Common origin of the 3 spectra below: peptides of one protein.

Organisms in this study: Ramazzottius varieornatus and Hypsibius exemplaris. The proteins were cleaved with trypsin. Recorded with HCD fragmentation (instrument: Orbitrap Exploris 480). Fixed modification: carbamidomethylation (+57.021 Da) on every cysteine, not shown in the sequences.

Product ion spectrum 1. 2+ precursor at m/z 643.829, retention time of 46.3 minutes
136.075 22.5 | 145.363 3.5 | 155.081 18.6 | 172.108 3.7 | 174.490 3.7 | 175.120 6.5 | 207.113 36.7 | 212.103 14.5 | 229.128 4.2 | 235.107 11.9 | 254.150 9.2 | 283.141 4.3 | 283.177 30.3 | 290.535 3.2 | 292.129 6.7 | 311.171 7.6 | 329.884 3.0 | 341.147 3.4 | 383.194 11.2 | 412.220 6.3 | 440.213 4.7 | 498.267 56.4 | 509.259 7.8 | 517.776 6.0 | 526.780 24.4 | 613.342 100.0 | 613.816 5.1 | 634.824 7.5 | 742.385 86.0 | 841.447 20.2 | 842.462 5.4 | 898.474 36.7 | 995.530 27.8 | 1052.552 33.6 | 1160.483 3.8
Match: AYGPGVEPNQVR
ID confidence: very strong, 99%
Peak annotations: y(1) +R (175.12); y(5) (613.34); y(6) +E (742.39); y(7) +V (841.45); y(8) +G (898.47); y(9) +P (995.53); y(9)++ (498.27); y(10) +G (1052.55); y(10)++ (526.78); b(2) +AY (235.11); b(3) +G (292.13); y(7)-H2O++ (412.22); y(10)-H2O++ (517.78); a(2) (207.11); p-H2O++ (634.82); int(GP) (155.08); int(PN) (212.10); int(PGV) (254.15); int(GPGV) (311.17); int(EPN) (341.15); int(PGVE) (383.19); int(VEPN) (440.21); immonium Y (136.08)

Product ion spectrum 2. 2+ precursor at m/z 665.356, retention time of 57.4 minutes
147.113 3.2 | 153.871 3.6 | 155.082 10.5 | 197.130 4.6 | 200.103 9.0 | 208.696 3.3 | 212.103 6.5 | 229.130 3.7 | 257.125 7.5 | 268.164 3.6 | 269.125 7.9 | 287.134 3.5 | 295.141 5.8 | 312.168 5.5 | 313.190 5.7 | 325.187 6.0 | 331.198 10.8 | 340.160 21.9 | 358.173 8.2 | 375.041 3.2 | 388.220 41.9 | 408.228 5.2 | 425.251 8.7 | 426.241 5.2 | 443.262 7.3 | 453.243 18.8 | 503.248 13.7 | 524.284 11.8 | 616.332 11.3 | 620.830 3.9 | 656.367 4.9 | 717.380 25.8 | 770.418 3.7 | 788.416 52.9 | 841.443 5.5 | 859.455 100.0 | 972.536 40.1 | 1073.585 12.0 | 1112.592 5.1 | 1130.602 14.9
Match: AGAGTLAATIDGPSK
ID confidence: very strong, 99%
Peak annotations: y(1) +K (147.11); y(3) +PS (331.20); y(4) +G (388.22); y(5) +D (503.25); y(6) +I (616.33); y(7) +T (717.38); y(8) +A (788.42); y(9) +A (859.46); y(10) +L (972.54); y(11) +T (1073.59); y(12) +G (1130.60); b(3) +AGA (200.10); b(4) +G (257.13); b(5) +T (358.17); y(3)-H2O (313.19); y(9)-H2O (841.44); y(12)-H2O (1112.59); y(14)-H2O++ (620.83); b(5)-H2O (340.16); b(6)-H2O (453.24); b(7)-H2O (524.28); a(4) (229.13); int(GP) (155.08); int(GAGT) (287.13)

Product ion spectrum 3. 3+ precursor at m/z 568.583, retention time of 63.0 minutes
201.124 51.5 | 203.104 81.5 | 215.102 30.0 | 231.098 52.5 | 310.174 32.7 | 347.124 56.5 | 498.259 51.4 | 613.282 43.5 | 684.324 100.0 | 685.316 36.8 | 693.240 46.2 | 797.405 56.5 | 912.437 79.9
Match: TEDAEM(+15.99)VDLADSTYK
ID confidence: very strong, 99%
Peak annotations: y(2) +YK (310.17); y(4) +ST (498.26); y(5) +D (613.28); y(6) +A (684.32); y(7) +L (797.41); y(8) +D (912.44); b(2) +TE (231.10); b(6) (693.24); a(2) (203.10); int(VD) (215.10)

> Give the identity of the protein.
Filamin-A (BV898_02899, A0A1W0X6M3, Hypsibius exemplaris).